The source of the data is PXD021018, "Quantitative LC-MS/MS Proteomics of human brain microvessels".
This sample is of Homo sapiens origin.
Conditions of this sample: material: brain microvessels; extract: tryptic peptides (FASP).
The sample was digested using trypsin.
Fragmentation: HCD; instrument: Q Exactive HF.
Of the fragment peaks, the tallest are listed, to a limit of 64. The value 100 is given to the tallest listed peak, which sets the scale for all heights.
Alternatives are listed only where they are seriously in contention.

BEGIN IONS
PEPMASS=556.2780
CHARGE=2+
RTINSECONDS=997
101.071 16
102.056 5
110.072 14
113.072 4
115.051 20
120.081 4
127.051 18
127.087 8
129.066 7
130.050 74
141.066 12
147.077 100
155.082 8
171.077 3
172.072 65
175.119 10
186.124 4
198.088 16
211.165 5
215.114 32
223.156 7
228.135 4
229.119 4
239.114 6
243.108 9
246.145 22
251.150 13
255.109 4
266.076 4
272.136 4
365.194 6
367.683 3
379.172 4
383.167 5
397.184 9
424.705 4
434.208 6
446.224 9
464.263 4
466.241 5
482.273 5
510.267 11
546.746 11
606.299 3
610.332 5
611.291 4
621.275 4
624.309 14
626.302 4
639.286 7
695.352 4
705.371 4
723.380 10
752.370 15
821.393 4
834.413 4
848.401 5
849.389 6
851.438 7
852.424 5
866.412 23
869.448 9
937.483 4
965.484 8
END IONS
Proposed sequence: NKGDSHLNVQ, probability 95%
Theoretical neutral mass: 1110.5418 Da | Precursor mass error: -0.3 ppm | Explained intensity: 51% | Bonds covered: 5 of 9 | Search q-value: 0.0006 | Precursor neutral mass: 1110.541 Da | Specificity: one end was not made by the enzyme
Marked peaks: 101.071 Q immonium, 110.072 H immonium, 129.066 y1-H2O, 130.050 y1-NH3, 147.077 y1, 186.124 int KG, 223.156 int HL-CO, 228.135 y2-H2O, 229.119 y2-NH3, 246.145 y2, 251.150 int HL, 365.194 int HLN, 367.683 b7-H2O²⁺, 397.184 b4-H2O, 424.705 b8-H2O²⁺, 464.263 int HLNV, 610.332 y5, 611.291 a6, 621.275 b6-H2O, 639.286 b6, 752.370 b7, 848.401 b8-H2O, 849.389 b8-NH3, 866.412 b8, 937.483 a9, 965.484 b9